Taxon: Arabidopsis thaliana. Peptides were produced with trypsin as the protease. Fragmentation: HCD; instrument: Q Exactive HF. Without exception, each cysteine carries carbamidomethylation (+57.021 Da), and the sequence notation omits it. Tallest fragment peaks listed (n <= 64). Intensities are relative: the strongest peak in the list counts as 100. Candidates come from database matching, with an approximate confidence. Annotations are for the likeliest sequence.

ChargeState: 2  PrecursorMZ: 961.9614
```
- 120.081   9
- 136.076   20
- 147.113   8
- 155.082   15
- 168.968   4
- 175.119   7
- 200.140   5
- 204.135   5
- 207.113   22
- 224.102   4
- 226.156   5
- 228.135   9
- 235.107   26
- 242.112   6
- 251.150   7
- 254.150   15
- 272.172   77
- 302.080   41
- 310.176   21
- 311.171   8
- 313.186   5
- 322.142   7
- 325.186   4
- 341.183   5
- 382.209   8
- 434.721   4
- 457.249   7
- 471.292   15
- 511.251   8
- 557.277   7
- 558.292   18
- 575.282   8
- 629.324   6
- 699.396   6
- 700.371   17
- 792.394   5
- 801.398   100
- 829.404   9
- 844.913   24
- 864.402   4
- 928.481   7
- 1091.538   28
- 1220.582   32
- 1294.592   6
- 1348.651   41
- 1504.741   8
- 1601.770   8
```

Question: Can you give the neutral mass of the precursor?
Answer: 1921.908 Da, the result of (m/z minus 1.00728) times 2.

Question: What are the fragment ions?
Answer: y(1) +K = 147.113, y(2) +Y = 310.176, y(3) +F = 457.249, y(4) +T = 558.292, y(5) +A = 629.324, y(6) +A = 700.371, y(7) +E = 829.404, y(8) +V = 928.481, y(9) +Y = 1091.538, y(10) +E = 1220.582, y(11) +Q = 1348.651, y(13) +GV = 1504.741, y(14) +P = 1601.770, y(14)(2+) = 801.398, y(15)(2+) +S = 844.913, b(2) +AY = 235.107, b(3) +S = 322.142, b(6) +PGV = 575.282, b(12) = 1294.592, y(14)-H2O(2+) = 792.394, b(6)-H2O = 557.277, a(2) = 207.113, PG internal = 155.082, VQ-CO internal = 200.140, SPG-H2O internal = 224.102, VQ internal = 228.135, SPG internal = 242.112, PGV internal = 254.150, SPGV internal = 341.183, PGVQ internal = 382.209, PGVQE internal = 511.251, F immonium = 120.081, Y immonium = 136.076

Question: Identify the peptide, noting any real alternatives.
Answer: AYSPGVQEYVEAATFYK
Conf.: near certain, 99%
Runners-up: none

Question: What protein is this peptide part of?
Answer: Uncharacterized protein At2g03780 (At2g03780, Q9ZPQ4), residues 146 to 162; it is shared, with other genes numbering 3.